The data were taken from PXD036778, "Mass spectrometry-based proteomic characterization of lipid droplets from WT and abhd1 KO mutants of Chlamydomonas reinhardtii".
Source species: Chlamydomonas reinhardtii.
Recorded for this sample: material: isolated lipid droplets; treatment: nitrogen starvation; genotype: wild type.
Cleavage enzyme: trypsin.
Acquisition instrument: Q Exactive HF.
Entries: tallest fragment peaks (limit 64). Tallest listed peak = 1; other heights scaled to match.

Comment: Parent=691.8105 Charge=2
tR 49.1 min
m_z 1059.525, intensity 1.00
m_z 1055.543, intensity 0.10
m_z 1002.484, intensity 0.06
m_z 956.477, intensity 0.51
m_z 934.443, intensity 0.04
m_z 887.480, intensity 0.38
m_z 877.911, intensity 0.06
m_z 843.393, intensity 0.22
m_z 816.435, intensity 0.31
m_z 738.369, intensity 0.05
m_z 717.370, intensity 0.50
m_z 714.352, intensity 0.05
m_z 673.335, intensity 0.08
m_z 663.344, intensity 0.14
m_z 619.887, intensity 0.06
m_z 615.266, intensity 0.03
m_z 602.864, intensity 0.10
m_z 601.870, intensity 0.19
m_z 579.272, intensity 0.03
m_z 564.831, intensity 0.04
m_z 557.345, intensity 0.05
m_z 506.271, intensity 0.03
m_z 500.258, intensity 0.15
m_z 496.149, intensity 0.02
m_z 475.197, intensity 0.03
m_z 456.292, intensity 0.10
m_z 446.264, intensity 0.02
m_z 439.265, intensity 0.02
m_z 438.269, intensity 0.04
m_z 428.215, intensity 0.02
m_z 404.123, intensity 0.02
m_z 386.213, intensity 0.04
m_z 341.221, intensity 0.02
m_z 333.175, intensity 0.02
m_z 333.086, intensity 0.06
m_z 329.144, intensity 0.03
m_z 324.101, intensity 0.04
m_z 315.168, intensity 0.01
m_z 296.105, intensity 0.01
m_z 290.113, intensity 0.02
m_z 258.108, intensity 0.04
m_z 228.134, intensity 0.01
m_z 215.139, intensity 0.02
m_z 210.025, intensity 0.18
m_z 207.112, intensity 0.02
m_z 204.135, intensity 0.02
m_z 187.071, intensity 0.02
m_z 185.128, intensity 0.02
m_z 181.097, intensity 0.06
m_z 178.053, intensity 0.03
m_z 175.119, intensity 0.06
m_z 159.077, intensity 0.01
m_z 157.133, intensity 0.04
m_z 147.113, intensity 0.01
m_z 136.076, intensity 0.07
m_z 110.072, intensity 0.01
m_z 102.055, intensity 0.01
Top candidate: YC[+57.0215]GDAVC[+57.0215]TPAIR
Confidence: 99%
Alternative assignments: none close
Elemental formula: C57H91N17O19S2
Precursor error: -3.9 ppm
Source protein: FAD-binding domain-containing protein (CHLRE_16g690431v5, A8JAG1)
Observed mass: 1381.606 Da
Residues whose order the peaks leave open: Y1-C2, G3-D4, P9-I11
Peak labels:
m_z 1059.525, intensity 1.00, ann y10
m_z 1055.543, intensity 0.10, ann ?
m_z 1002.484, intensity 0.06, ann ?
m_z 956.477, intensity 0.51, ann ?
m_z 934.443, intensity 0.04, ann ?
m_z 887.480, intensity 0.38, ann y8
m_z 877.911, intensity 0.06, ann ?
m_z 843.393, intensity 0.22, ann ?
m_z 816.435, intensity 0.31, ann y7
m_z 738.369, intensity 0.05, ann ?
m_z 717.370, intensity 0.50, ann y6
m_z 714.352, intensity 0.05, ann ?
m_z 673.335, intensity 0.08, ann ?
m_z 663.344, intensity 0.14, ann ?
m_z 619.887, intensity 0.06, ann ?
m_z 615.266, intensity 0.03, ann ?
m_z 602.864, intensity 0.10, ann ?
m_z 601.870, intensity 0.19, ann ?
m_z 579.272, intensity 0.03, ann ?
m_z 564.831, intensity 0.04, ann ?
m_z 557.345, intensity 0.05, ann y5
m_z 506.271, intensity 0.03, ann ?
m_z 500.258, intensity 0.15, ann ?
m_z 496.149, intensity 0.02, ann b4
m_z 475.197, intensity 0.03, ann ?
m_z 456.292, intensity 0.10, ann y4
m_z 446.264, intensity 0.02, ann ?
m_z 439.265, intensity 0.02, ann y4-NH3
m_z 438.269, intensity 0.04, ann ?
m_z 428.215, intensity 0.02, ann ?
m_z 404.123, intensity 0.02, ann internal-C[+57.0215]GDA
m_z 386.213, intensity 0.04, ann ?
m_z 341.221, intensity 0.02, ann ?
m_z 333.175, intensity 0.02, ann ?
m_z 333.086, intensity 0.06, ann internal-C[+57.0215]GD
m_z 329.144, intensity 0.03, ann ?
m_z 324.101, intensity 0.04, ann b2
m_z 315.168, intensity 0.01, ann ?
m_z 296.105, intensity 0.01, ann a2
m_z 290.113, intensity 0.02, ann ?
m_z 258.108, intensity 0.04, ann ?
m_z 228.134, intensity 0.01, ann ?
m_z 215.139, intensity 0.02, ann ?
m_z 210.025, intensity 0.18, ann ?
m_z 207.112, intensity 0.02, ann ?
m_z 204.135, intensity 0.02, ann ?
m_z 187.071, intensity 0.02, ann internal-DA
m_z 185.128, intensity 0.02, ann internal-AI
m_z 181.097, intensity 0.06, ann ?
m_z 178.053, intensity 0.03, ann ?
m_z 175.119, intensity 0.06, ann y1
m_z 159.077, intensity 0.01, ann internal-DA-CO
m_z 157.133, intensity 0.04, ann internal-AI-CO
m_z 147.113, intensity 0.01, ann ?
m_z 136.076, intensity 0.07, ann Y immonium
m_z 110.072, intensity 0.01, ann ?
m_z 102.055, intensity 0.01, ann ?